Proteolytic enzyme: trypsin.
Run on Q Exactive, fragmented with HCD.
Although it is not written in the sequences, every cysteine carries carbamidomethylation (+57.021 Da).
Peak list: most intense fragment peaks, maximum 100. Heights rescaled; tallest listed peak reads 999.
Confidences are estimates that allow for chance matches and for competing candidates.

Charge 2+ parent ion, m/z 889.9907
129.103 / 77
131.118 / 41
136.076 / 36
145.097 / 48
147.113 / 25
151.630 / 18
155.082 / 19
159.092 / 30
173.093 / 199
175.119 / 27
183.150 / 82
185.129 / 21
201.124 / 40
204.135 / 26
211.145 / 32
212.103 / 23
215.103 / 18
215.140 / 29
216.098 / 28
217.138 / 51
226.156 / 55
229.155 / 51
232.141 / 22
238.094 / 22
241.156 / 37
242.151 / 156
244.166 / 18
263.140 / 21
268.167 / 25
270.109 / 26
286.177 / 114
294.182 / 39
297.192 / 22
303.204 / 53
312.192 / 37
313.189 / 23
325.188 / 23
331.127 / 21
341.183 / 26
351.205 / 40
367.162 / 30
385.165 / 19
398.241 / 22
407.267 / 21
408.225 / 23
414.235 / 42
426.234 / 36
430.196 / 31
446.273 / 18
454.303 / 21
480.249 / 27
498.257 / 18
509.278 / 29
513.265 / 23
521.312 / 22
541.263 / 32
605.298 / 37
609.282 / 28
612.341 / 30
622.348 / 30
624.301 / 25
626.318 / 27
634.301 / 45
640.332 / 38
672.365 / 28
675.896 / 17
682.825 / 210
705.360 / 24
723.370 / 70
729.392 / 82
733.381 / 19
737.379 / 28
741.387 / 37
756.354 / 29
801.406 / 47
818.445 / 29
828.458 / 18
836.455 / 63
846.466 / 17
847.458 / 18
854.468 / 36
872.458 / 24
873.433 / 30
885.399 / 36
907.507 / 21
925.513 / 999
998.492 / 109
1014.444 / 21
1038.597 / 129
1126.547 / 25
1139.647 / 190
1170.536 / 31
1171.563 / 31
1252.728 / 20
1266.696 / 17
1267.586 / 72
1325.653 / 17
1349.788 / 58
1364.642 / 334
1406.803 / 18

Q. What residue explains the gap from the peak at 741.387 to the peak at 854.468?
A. The observed gap, 113.081, agrees with the residue mass of leucine or isoleucine (L/I), 113.084.

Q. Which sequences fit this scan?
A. VDTGGPITIPVGPETLGR, probability 99%

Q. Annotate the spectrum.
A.
y9 925.513
y11 1139.647
y10 1038.597
y7 729.392
b8-H2O 723.370
b9-H2O 836.455
y13 1349.788
internal PVGP 351.205
internal PIT-H2O 294.182
b7 640.332
b8 741.387
internal PIT 312.192
b9 854.468
b5 430.196
a7 612.341
y6 672.365
internal TGG 216.098
y1 175.119
internal PVGPE 480.249
internal GPI 268.167
internal GGP 212.103
internal GGPI 325.188
y2 232.141
internal DTGG 331.127
y9-H2O 907.507
y12 1252.728
b2 215.103
internal PETLG 498.257
y4 446.273
y14 1406.803
y8 828.458

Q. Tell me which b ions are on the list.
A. b2, b5, b7, b8 and b9.

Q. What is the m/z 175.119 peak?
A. mz=175.119; ion=y1; description=the last residue (R), charge 1+